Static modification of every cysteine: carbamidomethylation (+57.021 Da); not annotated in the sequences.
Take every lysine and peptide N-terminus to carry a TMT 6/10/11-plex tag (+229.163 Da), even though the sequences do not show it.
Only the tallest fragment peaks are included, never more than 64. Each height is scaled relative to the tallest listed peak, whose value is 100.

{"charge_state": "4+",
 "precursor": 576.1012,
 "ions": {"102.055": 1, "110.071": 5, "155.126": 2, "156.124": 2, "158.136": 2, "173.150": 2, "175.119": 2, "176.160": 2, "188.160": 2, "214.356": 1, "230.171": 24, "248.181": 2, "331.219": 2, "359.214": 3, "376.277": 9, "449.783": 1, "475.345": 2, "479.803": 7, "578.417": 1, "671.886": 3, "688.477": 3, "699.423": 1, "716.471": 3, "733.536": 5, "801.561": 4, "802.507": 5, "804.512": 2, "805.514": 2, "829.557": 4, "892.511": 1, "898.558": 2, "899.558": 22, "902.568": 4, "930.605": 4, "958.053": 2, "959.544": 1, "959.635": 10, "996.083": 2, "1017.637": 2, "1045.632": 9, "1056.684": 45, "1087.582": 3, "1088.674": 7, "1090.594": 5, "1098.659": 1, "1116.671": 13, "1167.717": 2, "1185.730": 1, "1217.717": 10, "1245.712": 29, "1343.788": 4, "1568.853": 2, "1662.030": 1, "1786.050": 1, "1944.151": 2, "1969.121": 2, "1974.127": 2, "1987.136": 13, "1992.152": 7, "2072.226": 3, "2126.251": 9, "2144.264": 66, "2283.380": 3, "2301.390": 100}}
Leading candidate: EKLESAEPPEKK
Confidence: 0.99
Modifications: only the fixed ones; Molecular formula: C92[13C]16H181N19[15N]4O30; Intensity explained: 61%; Organism: Homo sapiens; Precursor neutral mass: 2300.376 Da; Stretches of unproven order: P9-E10
Identified fragments:
102.055: imm(E)
230.171: intact tag
331.219: a1+
359.214: b1+
376.277: y1+
479.803: b4++
671.886: b8++
688.477: a2+
716.471: b2+
733.536: y2+
801.561: a3+
829.557: b3+
959.635: y4+
1017.637: a5+
1045.632: b5+
1056.684: y5+
1088.674: a6+
1098.659: b6-H2O+
1116.671: b6+
1167.717: y6-H2O+
1185.730: y6+
1217.717: a7+
1245.712: b7+
1343.788: y8+
1568.853: b10+
2301.390: precursor+

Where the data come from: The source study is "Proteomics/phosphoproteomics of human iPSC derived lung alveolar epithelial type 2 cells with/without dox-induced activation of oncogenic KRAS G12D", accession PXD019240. The specimen is from Homo sapiens. Experimental condition: strain: iPSC line with NKX2-1 GFP and SFTPC tdTomato reporters; material: iPSC-derived alveolar epithelial type 2 cells; genotype: doxycycline-inducible KRAS G12D in AAVS1; extract: whole proteome; tmt mix: doxycycline vs vehicle. Protein cleavage by trypsin. The mass spectrometer was Q Exactive HF-X. Charge deconvolution was applied to those fragments whose charge was readable.